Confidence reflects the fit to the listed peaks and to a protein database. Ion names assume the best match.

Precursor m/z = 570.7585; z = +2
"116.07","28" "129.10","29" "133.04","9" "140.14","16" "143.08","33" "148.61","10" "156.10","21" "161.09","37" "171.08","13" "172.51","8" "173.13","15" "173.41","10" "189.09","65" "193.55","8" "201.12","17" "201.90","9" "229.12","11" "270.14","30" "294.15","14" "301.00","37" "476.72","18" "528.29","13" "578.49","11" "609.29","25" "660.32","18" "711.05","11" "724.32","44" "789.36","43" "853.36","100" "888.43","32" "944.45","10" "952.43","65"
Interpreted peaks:
129.10 → y1-H2O
161.09 → a2
171.08 → b2-H2O
173.13 → int TV-CO
189.09 → b2
201.12 → int TV
229.12 → int VE
270.14 → b3-H2O
294.15 → y2
476.72 → y7^2+
609.29 → y4
660.32 → y5-CH4SO
724.32 → y5
789.36 → y6-CH4SO
853.36 → y6
888.43 → y7-CH4SO
952.43 → y7
Top hit: STVEDDK(lac)M(ox)K
P(correct): 85%
Close rivals: other (prob. 15%)
Chemical formula: C45H77N11O21S | Share of listed intensity explained: 71% | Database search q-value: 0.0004 | Precursor neutral mass: 1139.502 Da | Order not shown by the fragments: S1-T2, D6-K7, M8-K9

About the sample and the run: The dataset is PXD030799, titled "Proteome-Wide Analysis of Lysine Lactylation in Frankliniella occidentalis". The origin of the sample is Frankliniella sp. BIOUG14947-G11. Sample conditions: material: whole insect; extract: anti-lactyllysine immunoaffinity enrichment. Proteolytic enzyme: trypsin. How were the spectra acquired? On Q Exactive HF, using HCD.